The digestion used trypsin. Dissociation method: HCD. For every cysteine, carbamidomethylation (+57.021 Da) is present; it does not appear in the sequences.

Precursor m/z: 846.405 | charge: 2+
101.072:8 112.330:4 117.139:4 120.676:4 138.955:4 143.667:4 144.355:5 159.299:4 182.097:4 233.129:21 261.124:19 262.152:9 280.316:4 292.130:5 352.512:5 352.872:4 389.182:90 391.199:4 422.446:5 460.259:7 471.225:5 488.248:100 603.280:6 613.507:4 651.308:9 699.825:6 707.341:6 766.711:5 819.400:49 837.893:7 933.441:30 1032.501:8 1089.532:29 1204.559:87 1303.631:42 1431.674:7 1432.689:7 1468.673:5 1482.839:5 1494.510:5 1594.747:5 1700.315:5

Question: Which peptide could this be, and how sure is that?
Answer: PYQVN(+0.98)GVNPAYPESR
Posterior probability: 0.99

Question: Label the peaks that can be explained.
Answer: 101.072 is Q immonium; 233.129 is a2; 261.124 is b2; 262.152 is y2; 292.130 is int(YQ); 389.182 is b3; 391.199 is y3; 460.259 is a4; 471.225 is b4-17; 488.248 is b4; 603.280 is b5; 651.308 is y5; 707.341 is y13-18(2+); 819.400 is y7; 837.893 is parent-17(2+); 933.441 is y8; 1032.501 is y9; 1089.532 is y10; 1204.559 is b11; 1303.631 is y12; 1431.674 is y13; 1432.689 is y13 isotope; 1594.747 is y14

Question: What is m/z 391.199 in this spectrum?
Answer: You are looking at y3 at m/z 391.199, which corresponds to the last 3 residues (ESR), charge 1+.